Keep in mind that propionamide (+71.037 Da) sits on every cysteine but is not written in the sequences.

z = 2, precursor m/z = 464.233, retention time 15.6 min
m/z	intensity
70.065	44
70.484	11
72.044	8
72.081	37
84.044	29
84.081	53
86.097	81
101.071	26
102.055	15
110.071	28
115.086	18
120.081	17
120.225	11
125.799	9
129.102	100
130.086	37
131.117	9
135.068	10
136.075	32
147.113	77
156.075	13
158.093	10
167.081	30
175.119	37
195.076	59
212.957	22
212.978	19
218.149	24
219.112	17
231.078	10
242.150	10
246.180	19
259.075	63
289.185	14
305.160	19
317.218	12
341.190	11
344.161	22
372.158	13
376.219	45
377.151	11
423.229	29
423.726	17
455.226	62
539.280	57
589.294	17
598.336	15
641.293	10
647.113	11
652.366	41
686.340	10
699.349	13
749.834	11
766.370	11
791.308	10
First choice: QM(ox)IYSAAK, probability 99%
Molecular formula: C40H66N10O13S | Explained intensity: 52% | Cleavages seen: 6 of 7 | Protein's organism: Bos taurus | Order not shown by the fragments: Q1-M2
Peak annotations: 147.113 = y1+; 218.149 = y2+; 289.185 = y3+; 376.219 = y4+; 539.280 = y5+; 652.366 = y6+; 129.102 = y1-H2O+; 130.086 = y1-NH3+; 259.075 = b2-NH3+; 372.158 = b3-NH3+; 101.071 = a1+; 455.226 = p-H2O++; 84.044 = immonium Q-NH3; 84.081 = immonium K-NH3; 86.097 = immonium L/I; 136.075 = immonium Y

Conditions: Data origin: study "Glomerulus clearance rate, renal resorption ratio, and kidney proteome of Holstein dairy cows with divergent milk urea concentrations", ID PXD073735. Source species: Bos taurus. The enzyme used for digestion was trypsin. Recorded on Q Exactive HF.